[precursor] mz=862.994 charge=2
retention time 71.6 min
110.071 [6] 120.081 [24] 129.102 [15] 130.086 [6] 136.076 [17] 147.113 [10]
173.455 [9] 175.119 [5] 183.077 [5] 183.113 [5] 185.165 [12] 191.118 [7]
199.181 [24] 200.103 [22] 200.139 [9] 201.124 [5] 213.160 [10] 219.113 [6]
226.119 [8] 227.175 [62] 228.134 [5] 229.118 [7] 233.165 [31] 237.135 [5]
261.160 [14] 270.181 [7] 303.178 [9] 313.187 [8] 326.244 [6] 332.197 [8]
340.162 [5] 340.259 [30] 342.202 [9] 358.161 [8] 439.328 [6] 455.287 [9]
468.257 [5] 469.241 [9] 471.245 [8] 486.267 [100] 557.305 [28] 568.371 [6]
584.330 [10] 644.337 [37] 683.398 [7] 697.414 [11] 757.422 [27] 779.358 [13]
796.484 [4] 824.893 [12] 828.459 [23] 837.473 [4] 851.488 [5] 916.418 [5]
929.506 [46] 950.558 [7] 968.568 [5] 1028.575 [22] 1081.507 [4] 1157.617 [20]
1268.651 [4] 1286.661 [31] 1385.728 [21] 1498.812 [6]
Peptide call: LLIVEEVTALSAPQNK
P(correct): 99%
Monoisotopic mass: 1723.9720 Da | Share of listed intensity explained: 74% | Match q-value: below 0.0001 | Protein match: Chaperone protein ClpB (clpA, A0AA86DYQ5) | Organism: Sulfurospirillum multivorans | Order not fixed by the main ion series: P13-Q14
Explained peaks: y4 at 486.267, b2 at 227.175, y9 at 929.506, y6 at 644.337, y12 at 1286.661, b3 at 340.259, y5 at 557.305, y7 at 757.422, a2 at 199.181, y8 at 828.459, y10 at 1028.575, y13 at 1385.728, y11 at 1157.617, y1-H2O at 129.102, y2 at 261.160, IV-CO internal at 185.165, b6 at 697.414, IV internal at 213.160, y1 at 147.113, LIVE internal at 455.287, y4-NH3 at 469.241, IVE internal at 342.202, VEE internal at 358.161, IVEE internal at 471.245, PQ internal at 226.119, b9-H2O at 950.558, VE internal at 229.118, b4 at 439.328, y1-NH3 at 130.086, b5 at 568.371, LIV internal at 326.244, y14 at 1498.812, y4-H2O at 468.257, VT-H2O internal at 183.113, VT internal at 201.124, PQN internal at 340.162, b9 at 968.568, b7 at 796.484, y12-H2O at 1268.651

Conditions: The study's record names Sulfurospirillum multivorans and Sulfurospirillum cavolei NBRC 109482. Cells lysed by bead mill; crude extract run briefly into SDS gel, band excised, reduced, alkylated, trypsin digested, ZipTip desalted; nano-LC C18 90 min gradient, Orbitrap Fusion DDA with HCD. Recorded for this sample: material: cells; extract: crude extract, short SDS gel cleanup. The sample was digested using trypsin. Note that the data were acquired on Orbitrap Fusion with HCD fragmentation.